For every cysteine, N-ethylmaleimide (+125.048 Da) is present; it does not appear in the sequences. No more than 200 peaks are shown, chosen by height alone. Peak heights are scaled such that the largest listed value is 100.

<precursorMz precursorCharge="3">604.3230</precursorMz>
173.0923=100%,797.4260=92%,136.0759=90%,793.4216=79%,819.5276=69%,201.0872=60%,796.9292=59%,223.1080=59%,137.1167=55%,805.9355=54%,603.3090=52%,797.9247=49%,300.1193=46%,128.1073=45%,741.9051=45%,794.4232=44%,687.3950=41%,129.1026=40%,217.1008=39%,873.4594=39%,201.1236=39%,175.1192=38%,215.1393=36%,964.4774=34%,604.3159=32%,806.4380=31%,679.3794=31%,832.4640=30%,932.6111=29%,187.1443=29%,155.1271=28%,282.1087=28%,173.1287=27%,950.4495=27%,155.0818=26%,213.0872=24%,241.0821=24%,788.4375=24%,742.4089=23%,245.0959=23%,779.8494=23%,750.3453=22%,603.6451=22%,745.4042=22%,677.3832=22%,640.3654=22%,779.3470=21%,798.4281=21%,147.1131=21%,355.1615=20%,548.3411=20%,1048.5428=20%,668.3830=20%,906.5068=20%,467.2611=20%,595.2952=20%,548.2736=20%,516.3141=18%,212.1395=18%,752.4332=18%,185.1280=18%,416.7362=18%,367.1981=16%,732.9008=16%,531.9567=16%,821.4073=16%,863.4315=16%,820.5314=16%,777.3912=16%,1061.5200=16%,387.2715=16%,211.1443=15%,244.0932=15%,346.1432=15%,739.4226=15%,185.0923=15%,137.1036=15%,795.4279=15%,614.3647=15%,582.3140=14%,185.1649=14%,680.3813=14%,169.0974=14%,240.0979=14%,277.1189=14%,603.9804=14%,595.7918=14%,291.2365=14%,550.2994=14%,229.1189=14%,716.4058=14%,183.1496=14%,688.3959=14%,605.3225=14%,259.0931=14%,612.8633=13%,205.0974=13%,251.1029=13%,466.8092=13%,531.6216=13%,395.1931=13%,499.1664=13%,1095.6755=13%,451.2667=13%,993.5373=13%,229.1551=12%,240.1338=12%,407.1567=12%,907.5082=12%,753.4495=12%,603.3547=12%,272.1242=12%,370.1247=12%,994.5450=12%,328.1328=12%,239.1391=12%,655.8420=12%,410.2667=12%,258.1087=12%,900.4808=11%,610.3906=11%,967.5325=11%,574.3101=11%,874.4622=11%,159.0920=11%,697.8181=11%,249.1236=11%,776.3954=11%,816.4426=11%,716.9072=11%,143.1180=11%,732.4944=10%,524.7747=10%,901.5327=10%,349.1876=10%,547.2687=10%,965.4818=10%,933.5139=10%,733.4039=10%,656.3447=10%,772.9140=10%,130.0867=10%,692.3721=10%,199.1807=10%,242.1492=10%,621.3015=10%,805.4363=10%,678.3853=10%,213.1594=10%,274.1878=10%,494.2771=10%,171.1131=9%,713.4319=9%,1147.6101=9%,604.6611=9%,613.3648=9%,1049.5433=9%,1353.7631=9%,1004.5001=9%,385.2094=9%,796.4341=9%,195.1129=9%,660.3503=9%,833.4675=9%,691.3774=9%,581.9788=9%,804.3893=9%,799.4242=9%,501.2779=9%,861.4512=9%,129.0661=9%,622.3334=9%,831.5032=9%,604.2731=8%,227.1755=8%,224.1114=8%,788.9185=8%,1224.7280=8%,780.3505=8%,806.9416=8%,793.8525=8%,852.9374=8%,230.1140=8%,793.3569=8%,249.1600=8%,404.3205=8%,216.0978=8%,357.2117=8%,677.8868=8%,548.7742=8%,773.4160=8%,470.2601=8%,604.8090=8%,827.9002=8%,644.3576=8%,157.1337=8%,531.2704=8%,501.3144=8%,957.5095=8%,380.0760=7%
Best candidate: AEQEEEYISNTLLK[Label:13C(6)15N(2)]K[Label:13C(6)15N(2)]
Match confidence: 99%
Other possibilities: none
Chemical formula: C66[13C]12H127N15[15N]4O29 | Calculated monoisotopic mass: 1809.9331 Da | Precursor mass error: +7.8 ppm | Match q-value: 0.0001 | Order not shown by the fragments: A1-E2, N10-L12
Annotation: immonium Y 136.08, y1-H2O 137.12, y1 155.13, a2 173.09, b2 201.09, y2 291.24, y3 404.32, y7++ 410.27, y8++ 466.81, y9++ 548.34, p+++ 604.32, y10++ 612.86, y10++ iso1 613.36, y11-H2O++ 668.38, y11++ 677.38, y11++ iso1 677.89, y11++ iso2 678.39, y6 732.49, y12-H2O++ 732.90, y12-H2O++ iso1 733.40, y12++ 741.91, y12++ iso1 742.41, y13-H2O++ 796.93, y13-NH3++ 797.43, y13-NH3++ iso1 797.92, y13-NH3++ iso2 798.43, y13++ 805.94, y13++ iso1 806.44, y13++ iso2 806.94, y7 819.53, y7 iso1 820.53, y14-H2O++ 861.45, y8 932.61, y9 1095.68, y10 1224.73, y11 1353.76

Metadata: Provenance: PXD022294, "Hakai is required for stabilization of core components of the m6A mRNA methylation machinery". Origin (species): Drosophila melanogaster. Recorded for this sample: strain: S2R+; material: cells; silac mix: Hakai knockdown (heavy) vs lacZ control knockdown (light), forward. The protein sample was treated with trypsin for digestion. For these measurements the instrument was Q Exactive Plus and fragmentation was done by HCD.